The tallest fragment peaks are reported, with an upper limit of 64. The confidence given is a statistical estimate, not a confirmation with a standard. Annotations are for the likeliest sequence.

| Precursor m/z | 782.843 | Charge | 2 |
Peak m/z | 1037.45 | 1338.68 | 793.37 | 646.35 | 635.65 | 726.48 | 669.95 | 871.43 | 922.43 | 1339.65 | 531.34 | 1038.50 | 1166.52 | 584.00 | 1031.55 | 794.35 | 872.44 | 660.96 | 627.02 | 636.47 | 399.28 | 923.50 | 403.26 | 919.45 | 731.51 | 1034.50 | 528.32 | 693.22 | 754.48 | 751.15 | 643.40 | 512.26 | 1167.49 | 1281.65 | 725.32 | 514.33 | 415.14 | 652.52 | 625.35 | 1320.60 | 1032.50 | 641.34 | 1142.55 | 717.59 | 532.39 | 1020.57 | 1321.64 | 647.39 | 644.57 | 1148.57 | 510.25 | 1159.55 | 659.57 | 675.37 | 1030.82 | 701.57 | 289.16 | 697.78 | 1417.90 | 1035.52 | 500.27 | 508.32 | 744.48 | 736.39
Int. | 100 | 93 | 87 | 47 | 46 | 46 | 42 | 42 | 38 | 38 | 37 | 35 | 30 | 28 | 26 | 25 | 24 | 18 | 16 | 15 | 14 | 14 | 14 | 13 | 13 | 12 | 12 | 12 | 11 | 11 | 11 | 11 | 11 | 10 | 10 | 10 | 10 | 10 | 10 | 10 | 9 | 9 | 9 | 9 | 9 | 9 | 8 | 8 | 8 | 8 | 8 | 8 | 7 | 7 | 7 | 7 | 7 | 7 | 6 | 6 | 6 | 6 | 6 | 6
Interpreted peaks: y2 at 289.16; b4 at 399.28; y3 at 403.26; a5 at 500.27; y4-NH3 at 514.33; b5 at 528.32; y4 at 531.34; y4 isotope at 532.39; y9²⁺ at 584.00; b6-H2O at 625.35; y10²⁺ at 641.34; b6 at 643.40; y5 at 646.35; y5 isotope at 647.39; y11-H2O²⁺ at 660.96; y11²⁺ at 669.95; y12²⁺ at 726.48; a7 at 744.48; y6 at 793.37; y6 isotope at 794.35; b8 at 919.45; y7 at 922.43; y7 isotope at 923.50; b9 at 1034.50; b9 isotope at 1035.52; y8 at 1037.45; y8 isotope at 1038.50; y9-H2O at 1148.57; y9 at 1166.52; y9 isotope at 1167.49; y10 at 1281.65; y11-H2O at 1320.60; y11-H2O isotope at 1321.64; y11 at 1338.68; y11 isotope at 1339.65
Putative peptide: IIGDEN[+0.9840]EFDQNNR
Match probability: 0.99
Modifications: deamidation on N6 | Theoretical neutral mass: 1563.6801 Da | Intensity explained: 70% | Bond coverage: 11 of 12 | Source protein: Uncharacterized protein (mhp493, Q600G2) | Location: 811-823 | Residues whose order the peaks leave open: N12-R13

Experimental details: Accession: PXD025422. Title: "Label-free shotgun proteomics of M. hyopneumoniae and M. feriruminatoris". Species in the dataset: Mesomycoplasma hyopneumoniae 232 and Mycoplasma feriruminatoris. Whole-proteome label-free shotgun comparison of a slow-growing mycoplasma (M. hyopneumoniae) and a fast-growing one (M. feriruminatoris) to study proteome features linked to growth rate. Cells of each species were grown in their own medium, lysed with urea or SDS buffer, with two biological replicates per condition and species. The sample: strain: 232; material: cells; medium: Hayflick medium without glucose with 0.5% sodium pyruvate; time: 48 h growth. The peptides come from proteins digested with trypsin. Mass spectrometer: LTQ Orbitrap Velos. Fragmentation method: CID. Fragment m/z values are accurate only to about 0.5.